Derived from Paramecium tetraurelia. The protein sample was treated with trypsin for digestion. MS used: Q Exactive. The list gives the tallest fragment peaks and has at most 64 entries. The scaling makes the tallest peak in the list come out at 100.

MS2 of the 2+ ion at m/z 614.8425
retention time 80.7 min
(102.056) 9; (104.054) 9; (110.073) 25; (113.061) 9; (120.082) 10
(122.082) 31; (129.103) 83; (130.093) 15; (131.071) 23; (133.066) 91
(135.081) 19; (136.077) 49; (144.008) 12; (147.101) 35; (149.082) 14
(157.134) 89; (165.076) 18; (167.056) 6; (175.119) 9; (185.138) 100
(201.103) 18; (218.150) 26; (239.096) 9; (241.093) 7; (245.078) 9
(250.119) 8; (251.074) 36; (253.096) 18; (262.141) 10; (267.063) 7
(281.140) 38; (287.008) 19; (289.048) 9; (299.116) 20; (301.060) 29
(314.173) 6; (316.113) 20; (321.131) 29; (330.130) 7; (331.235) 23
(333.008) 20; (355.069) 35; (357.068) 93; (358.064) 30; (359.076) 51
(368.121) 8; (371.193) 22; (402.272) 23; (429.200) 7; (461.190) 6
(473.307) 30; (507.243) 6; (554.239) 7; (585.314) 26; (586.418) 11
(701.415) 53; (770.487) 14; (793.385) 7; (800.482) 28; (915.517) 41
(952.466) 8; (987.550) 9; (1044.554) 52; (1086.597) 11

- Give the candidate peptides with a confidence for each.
  LAEDVDLAAIAK
Match confidence: 99%

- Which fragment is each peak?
  218.150	y(2)
331.235	y(3)
402.272	y(4)
473.307	y(5)
701.415	y(7)
800.482	y(8)
915.517	y(9)
1044.554	y(10)
314.173	b(3)
429.200	b(4)
129.103	y(1)-H2O
157.134	a(2)
316.113	AED internal
330.130	DVD internal
371.193	DLAA internal
102.056	Imm-E

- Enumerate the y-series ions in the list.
  y2, y3, y4, y5, y7, y8, y9 and y10.

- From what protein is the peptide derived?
  Uncharacterized protein (GSPATT00021903001, A0E0B8), residues 403 to 414; the same sequence is also encoded elsewhere (other genes: 1).

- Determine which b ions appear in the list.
  b3 and b4.